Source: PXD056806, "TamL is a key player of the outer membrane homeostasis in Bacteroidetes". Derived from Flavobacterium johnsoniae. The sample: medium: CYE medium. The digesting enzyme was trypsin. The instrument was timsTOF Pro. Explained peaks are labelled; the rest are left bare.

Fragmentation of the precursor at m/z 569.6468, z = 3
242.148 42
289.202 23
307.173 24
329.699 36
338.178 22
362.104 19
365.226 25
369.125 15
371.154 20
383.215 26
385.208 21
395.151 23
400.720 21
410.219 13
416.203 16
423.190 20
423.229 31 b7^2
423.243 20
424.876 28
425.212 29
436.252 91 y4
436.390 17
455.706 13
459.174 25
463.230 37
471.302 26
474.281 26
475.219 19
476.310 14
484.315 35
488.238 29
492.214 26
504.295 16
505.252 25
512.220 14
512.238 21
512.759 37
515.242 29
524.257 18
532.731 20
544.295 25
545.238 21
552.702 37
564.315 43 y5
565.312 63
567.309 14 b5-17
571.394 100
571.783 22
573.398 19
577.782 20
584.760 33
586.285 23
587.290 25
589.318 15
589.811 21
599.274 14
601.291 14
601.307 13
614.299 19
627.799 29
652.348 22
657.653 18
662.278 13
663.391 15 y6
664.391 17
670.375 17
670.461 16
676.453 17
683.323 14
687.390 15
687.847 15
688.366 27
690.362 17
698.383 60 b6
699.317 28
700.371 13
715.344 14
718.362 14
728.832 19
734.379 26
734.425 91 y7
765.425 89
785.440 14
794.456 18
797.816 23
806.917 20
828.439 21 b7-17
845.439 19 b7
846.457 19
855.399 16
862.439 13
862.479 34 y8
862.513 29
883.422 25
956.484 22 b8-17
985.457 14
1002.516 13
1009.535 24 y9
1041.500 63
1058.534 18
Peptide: LKDINNFQAVQAAFK (0.90)
Formula: C78H123N21O22
Monoisotopic mass: 1705.9152 Da
Bond coverage: 6 of 14
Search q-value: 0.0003
From protein: Tetratricopeptide repeat protein (SAMN05444388_109159, A0A1M5S7X6)
Residues: 563-577
Measured neutral mass: 1705.919 Da
Residues whose order the peaks leave open: L1-N6, A12-K15